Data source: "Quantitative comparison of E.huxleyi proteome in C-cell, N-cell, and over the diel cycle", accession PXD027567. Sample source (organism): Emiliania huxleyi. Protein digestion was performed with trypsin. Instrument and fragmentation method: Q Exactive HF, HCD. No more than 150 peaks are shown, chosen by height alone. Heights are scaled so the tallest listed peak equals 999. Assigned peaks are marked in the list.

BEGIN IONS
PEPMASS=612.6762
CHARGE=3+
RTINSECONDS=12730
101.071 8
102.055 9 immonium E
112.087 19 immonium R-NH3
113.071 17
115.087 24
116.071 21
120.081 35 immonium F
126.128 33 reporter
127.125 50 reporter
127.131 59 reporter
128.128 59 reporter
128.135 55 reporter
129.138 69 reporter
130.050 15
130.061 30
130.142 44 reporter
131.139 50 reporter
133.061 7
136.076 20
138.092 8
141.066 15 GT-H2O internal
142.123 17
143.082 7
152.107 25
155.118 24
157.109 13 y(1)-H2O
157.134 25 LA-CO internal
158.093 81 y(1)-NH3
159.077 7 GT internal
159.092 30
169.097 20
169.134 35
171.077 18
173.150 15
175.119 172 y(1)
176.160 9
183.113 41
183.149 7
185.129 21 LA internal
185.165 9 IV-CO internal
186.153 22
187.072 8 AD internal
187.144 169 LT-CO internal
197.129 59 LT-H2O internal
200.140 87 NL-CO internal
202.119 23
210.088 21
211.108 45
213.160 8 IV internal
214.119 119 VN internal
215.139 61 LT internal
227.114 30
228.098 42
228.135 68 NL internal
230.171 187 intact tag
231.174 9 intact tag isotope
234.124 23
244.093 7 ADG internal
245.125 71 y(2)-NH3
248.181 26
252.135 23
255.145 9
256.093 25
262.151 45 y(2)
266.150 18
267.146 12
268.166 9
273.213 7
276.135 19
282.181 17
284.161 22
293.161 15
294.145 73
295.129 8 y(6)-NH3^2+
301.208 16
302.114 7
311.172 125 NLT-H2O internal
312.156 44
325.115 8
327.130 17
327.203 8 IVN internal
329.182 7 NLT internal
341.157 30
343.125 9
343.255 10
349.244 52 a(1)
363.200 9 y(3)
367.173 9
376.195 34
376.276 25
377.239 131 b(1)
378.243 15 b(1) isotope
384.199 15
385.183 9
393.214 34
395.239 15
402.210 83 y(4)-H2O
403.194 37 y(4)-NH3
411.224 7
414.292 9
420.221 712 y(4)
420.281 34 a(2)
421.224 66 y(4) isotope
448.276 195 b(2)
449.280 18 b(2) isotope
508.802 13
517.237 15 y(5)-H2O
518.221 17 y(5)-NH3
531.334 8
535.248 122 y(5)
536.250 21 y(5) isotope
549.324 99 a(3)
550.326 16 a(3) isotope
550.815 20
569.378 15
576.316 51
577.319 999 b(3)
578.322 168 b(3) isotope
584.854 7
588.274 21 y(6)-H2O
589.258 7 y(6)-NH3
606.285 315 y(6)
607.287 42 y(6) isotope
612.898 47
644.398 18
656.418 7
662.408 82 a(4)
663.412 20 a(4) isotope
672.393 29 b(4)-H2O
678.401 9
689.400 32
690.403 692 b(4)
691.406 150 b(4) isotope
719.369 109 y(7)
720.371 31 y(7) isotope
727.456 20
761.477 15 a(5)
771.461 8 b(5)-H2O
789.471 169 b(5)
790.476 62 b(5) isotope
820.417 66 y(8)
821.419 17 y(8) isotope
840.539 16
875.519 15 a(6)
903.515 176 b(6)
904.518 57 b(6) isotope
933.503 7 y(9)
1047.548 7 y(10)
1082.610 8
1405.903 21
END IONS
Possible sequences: {"[TMT6plex]-FAEIVNLTLADGTSR": "confident"}
Modified residues: a TMT 6/10/11-plex tag on the N-terminus
Elemental formula: C78[13C]4H135N20[15N]O26
Monoisotopic mass: 1834.9992 Da
Precursor mass error: +4.1 ppm
Bond coverage: 14 of 14
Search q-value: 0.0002
Species: Emiliania huxleyi
Neutral mass: 1835.007 Da
Residues whose order the peaks leave open: none